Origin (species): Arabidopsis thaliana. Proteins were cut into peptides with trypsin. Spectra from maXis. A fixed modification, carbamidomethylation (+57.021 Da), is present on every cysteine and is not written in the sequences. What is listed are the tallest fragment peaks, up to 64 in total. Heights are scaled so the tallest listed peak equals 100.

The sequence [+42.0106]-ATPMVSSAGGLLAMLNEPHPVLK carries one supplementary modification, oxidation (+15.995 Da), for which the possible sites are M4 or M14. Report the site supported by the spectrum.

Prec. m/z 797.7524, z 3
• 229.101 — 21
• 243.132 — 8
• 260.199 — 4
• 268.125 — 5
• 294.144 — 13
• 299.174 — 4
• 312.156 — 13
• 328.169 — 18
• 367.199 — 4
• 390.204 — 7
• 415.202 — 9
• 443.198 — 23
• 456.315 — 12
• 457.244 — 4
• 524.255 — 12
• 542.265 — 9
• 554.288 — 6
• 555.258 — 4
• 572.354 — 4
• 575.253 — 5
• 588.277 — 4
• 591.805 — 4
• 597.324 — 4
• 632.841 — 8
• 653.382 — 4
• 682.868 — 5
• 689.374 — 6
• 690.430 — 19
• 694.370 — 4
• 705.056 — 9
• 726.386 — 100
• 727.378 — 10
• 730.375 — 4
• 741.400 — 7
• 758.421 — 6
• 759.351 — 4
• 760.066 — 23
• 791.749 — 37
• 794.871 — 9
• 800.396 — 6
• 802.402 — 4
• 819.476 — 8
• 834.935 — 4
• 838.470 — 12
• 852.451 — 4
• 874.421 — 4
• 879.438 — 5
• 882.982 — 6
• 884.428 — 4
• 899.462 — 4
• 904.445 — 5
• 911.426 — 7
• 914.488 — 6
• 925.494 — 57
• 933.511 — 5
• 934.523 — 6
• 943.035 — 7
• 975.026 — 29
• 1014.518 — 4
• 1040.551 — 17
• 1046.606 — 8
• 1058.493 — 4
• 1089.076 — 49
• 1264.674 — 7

Agreement with b4 at 443.198, y18^2 at 925.494 and y19^2 at 975.026 is found for M14 but not for M4. M14 is the site: [+42.0106]-ATPMVSSAGGLLAM[+15.9949]LNEPHPVLK.

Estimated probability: 99%
Assignments:
229.101 → PM internal
260.199 → y2
294.144 → b3-18
299.174 → AGGL internal
312.156 → b3
328.169 → PMV internal
415.202 → a4
443.198 → b4
456.315 → y4
524.255 → b5-18
542.265 → b5
597.324 → y10^2
632.841 → y11^2
689.374 → y12^2
690.430 → y6
726.386 → y21^3
760.066 → y22^3
791.749 → parent-18^3
819.476 → y7
838.470 → y16^2
925.494 → y18^2
933.511 → y8
943.035 → y19-64^2
975.026 → y19^2
1040.551 → y20^2
1046.606 → y9
1089.076 → y21^2
1264.674 → y11